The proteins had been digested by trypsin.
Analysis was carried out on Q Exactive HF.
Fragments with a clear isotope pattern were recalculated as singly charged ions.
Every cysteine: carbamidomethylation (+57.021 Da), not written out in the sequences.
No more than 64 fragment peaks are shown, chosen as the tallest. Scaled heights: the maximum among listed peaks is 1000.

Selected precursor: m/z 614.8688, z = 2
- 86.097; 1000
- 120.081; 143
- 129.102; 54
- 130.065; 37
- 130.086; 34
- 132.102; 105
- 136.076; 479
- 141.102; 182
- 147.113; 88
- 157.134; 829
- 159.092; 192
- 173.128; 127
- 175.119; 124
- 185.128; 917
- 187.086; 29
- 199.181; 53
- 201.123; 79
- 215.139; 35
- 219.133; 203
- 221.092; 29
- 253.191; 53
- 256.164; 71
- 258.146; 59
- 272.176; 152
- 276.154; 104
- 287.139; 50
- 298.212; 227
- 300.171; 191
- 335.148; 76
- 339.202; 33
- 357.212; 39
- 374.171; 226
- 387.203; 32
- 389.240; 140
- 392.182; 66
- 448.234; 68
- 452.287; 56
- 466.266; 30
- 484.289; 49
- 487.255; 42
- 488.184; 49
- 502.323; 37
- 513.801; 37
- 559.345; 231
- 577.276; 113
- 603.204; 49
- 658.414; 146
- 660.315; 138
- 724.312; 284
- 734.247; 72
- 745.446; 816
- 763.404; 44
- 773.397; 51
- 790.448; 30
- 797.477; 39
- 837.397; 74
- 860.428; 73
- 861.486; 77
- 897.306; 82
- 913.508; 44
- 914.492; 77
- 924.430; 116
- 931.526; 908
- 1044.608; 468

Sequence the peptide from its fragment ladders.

The precursor ion at m/z 614.8688 carries charge 2+, so its neutral mass is 1227.723 Da.

The y ions, taken from the C-terminus, build up from water plus a proton (19.018):
y1 147.113: +128.095 = K
y2 276.154: +129.041 = E
y3 389.240: +113.086 = L/I
y4 502.323: +113.083 = L/I
y5 559.345: +57.022 = G
y6 658.414: +99.069 = V
y7 745.446: +87.032 = S
y8 931.526: +186.080 = W
y9 1044.608: +113.082 = L/I
Gap between the last y ion and the whole peptide (MH+): 184.12 = a mass that would fit A + L/I

The b series is read from the N-terminus and starts from a proton (1.007):
b2 185.128: +184.121 = a mass that would fit A + L/I
b3 298.212: +113.084 = L/I
b4 484.289: +186.077 = W

Sequence with mass gaps: <184.121>LWSVGLLEK. L is written for L/I.

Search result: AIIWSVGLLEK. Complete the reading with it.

184.121: AI, 184.121 by calculation
The peptide's calculated mass is 1227.723 Da.

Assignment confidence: 99%
Assigned peaks: {"86.097": "immonium L/I", "129.102": "y1-H2O", "130.086": "y1-NH3", "147.113": "y1", "157.134": "a2", "159.092": "immonium W", "185.128": "b2", "258.146": "y2-H2O", "272.176": "internal IW-CO", "276.154": "y2", "298.212": "b3", "300.171": "internal IW", "357.212": "internal SVGL", "387.203": "internal IWS", "389.240": "y3", "466.266": "y8++", "484.289": "b4", "502.323": "y4", "513.801": "y9-H2O++", "559.345": "y5", "658.414": "y6", "745.446": "y7", "913.508": "y8-H2O", "914.492": "y8-NH3", "931.526": "y8", "1044.608": "y9"}